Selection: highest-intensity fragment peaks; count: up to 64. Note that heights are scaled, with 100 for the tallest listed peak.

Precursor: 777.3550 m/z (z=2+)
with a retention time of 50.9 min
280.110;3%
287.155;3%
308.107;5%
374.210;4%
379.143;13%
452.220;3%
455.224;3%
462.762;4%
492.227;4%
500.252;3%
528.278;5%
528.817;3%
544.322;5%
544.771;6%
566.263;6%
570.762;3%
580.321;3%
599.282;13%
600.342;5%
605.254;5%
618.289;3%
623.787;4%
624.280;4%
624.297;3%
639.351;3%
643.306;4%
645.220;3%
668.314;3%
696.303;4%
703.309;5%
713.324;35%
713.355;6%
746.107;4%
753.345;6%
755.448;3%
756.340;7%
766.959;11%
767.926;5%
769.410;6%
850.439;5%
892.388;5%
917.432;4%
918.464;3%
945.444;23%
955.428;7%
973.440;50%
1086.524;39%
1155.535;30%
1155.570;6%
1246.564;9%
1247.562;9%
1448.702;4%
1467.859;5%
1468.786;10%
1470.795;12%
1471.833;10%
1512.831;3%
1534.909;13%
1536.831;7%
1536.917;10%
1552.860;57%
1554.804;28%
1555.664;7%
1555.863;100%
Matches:
- FPDPAANPYLC(cam)FAA [fair, 75%]
Precursor neutral mass: 1552.695 Da
Annotated peaks: 374.210 (PYL internal), 379.143 (C(cam)FA internal), 492.227 (LC(cam)FA internal), 599.282 (b6), 696.303 (b7-NH3), 713.324 (b7), 945.444 (a9), 955.428 (y8), 973.440 (b9), 1086.524 (b10), 1246.564 (b11), 1247.562 (b11 iso1)

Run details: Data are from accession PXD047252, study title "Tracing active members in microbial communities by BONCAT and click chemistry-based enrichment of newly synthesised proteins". The study's record names Saccharomyces cerevisiae and Escherichia coli str. K-12 substr. W3110. Recorded for this sample: extract: newly synthesised protein eluate (amino acid-blocked streptavidin beads). Cleavage enzyme: trypsin. Mass spectrometer used: Bruker Daltonics timsTOF series.